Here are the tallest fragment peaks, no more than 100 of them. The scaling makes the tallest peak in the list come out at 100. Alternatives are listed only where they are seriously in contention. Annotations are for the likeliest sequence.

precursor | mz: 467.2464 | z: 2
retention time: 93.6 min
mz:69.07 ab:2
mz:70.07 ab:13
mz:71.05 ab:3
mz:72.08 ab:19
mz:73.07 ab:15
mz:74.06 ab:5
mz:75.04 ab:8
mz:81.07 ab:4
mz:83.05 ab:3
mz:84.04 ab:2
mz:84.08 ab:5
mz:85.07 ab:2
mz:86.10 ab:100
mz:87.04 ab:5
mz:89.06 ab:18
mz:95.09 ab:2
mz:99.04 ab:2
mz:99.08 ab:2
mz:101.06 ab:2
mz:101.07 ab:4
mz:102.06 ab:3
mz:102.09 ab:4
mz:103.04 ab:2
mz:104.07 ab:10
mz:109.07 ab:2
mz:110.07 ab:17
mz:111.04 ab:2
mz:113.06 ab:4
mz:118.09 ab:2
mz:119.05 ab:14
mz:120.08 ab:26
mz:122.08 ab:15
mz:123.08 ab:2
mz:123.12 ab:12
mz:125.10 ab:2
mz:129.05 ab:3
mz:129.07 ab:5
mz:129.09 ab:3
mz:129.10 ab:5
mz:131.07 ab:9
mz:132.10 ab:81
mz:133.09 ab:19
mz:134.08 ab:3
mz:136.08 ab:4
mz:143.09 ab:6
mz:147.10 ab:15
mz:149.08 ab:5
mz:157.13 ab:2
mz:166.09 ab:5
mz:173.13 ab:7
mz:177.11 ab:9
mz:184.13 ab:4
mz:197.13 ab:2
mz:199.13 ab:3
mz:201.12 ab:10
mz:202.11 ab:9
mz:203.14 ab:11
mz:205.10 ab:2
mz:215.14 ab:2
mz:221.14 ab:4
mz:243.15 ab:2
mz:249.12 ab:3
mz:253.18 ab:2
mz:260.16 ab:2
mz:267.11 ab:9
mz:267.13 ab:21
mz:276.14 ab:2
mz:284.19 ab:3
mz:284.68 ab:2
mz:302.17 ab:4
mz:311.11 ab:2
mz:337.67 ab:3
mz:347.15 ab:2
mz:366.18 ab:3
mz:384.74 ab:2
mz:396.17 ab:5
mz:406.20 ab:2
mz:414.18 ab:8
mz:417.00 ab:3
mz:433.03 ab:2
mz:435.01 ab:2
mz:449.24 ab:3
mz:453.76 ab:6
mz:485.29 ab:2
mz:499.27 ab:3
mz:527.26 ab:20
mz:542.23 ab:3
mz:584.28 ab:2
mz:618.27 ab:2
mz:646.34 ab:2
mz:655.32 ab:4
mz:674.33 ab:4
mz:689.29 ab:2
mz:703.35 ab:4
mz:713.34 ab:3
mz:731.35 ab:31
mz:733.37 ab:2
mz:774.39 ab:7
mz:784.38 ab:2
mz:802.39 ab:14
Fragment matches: 132.10 [y1 +L], 203.14 [y2 +A], 260.16 [y3 +G], 267.11 [b2 +HE], 414.18 [b3 +F], 527.26 [b4 +L], 674.33 [b5 +F], 337.67 [b5^2+], 731.35 [b6 +G], 366.18 [b6^2+], 802.39 [b7 +A], 396.17 [b3-H2O], 713.34 [b6-H2O], 784.38 [b7-H2O], 499.27 [a4], 646.34 [a5], 703.35 [a6], 774.39 [a7], 101.07 [GA-CO internal], 129.07 [GA internal], 205.10 [FG internal], 276.14 [FGA internal], 84.04 [immonium E-H2O], 86.10 [immonium L/I], 102.06 [immonium E], 110.07 [immonium H], 120.08 [immonium F]
Best hit: HEFLFGAL - confident, 99%
Formula: C46H64N10O11
Mass error: +2.8 ppm
Share of listed intensity explained: 49%
Bonds covered: 6 of 7
Protein match: ATPase MORC2 (MORC2, Q9Y6X9)
Protein positions: 26-33
Species: Homo sapiens
Measured neutral mass: 932.478 Da

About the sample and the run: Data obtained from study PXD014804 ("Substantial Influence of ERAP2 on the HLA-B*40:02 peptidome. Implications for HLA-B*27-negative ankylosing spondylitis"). Species sampled: Homo sapiens. Sample preparation did not include digestion with a protease. Precursors were fragmented using HCD; instrument: Q Exactive.